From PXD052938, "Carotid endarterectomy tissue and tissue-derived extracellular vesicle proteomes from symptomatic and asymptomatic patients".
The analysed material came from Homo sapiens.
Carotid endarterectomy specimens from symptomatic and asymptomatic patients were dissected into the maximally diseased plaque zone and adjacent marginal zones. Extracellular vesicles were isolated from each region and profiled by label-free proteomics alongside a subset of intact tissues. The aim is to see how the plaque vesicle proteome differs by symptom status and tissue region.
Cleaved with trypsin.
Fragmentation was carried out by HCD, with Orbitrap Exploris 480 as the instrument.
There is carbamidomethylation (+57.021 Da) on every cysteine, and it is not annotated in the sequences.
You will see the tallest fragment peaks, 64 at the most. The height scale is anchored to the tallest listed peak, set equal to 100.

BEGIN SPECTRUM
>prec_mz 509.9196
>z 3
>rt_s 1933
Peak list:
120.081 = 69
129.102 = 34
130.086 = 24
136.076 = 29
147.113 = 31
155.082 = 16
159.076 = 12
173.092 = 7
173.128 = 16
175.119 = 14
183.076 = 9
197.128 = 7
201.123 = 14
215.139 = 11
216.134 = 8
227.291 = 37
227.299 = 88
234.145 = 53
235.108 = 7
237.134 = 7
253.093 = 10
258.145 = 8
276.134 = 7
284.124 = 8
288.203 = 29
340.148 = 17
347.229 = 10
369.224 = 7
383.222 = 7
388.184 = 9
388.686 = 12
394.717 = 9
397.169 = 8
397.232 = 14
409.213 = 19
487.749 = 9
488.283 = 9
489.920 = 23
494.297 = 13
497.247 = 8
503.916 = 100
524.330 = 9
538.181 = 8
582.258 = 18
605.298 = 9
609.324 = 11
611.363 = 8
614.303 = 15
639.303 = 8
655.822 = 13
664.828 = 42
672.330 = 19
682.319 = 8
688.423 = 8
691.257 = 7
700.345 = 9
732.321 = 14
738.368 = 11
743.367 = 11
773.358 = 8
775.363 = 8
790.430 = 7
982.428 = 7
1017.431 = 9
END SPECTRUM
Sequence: QATGRFEEDFISK (high)
Modifications: none
Molecular formula: C67H102N18O23
Mass error: +0.3 ppm
Share of listed intensity explained: 53%
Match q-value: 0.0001
Fragment matches: Imm-F at 120.081, y1-H2O at 129.102, y1-NH3 at 130.086, y1 at 147.113, internal-AT-H2O at 155.082, internal-TG at 159.076, internal-AT at 173.092, internal-IS-CO at 173.128, b2-NH3 at 183.076, internal-IS at 201.123, y2-H2O at 216.134, y2 at 234.145, b3-NH3 at 284.124, y3 at 347.229, y4 at 494.297, b5-NH3 at 497.247, precursor-H2O+++ at 503.916, b10-H2O++ at 582.258, y10-H2O++ at 605.298, y5 at 609.324, y10++ at 614.303, y11-H2O++ at 655.822, y11++ at 664.828, b12-H2O++ at 682.319, y12++ at 700.345, y6 at 738.368, b7-NH3 at 773.358, b9-NH3 at 1017.431